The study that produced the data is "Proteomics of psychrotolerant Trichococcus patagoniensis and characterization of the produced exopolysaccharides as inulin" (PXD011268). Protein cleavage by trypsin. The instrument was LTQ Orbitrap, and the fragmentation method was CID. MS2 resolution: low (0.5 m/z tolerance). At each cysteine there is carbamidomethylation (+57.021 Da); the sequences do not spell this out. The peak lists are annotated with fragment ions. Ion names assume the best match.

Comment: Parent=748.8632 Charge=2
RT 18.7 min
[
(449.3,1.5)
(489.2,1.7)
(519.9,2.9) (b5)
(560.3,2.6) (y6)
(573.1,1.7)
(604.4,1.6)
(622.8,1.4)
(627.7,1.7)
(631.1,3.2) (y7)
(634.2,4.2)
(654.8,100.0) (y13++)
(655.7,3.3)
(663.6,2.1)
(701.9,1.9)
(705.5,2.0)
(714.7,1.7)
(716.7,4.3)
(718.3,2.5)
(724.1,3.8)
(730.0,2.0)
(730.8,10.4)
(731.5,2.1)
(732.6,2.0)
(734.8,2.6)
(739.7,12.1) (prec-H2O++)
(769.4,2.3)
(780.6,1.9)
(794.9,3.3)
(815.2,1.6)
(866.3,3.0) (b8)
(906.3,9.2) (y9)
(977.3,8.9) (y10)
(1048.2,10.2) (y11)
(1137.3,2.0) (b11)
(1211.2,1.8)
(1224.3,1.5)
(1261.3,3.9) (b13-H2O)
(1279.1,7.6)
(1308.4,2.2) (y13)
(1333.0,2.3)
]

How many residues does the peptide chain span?
Number of residues: 15.

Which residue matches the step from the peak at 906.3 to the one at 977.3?
The separation is 71.0, consistent with alanine (A) at residue mass 71.0.

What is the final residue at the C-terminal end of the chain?
Lysine (K).

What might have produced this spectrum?
STPYAAQM(+15.99)AAEAAAK, very strong

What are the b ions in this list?
b5, b8 and b11.

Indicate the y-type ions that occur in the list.
y6, y7, y9, y10, y11 and y13.

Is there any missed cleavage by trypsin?
No site was missed.

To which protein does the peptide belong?
Small ribosomal subunit protein uS11 (rpsK, A0A2T5IP70), residues 57 to 71.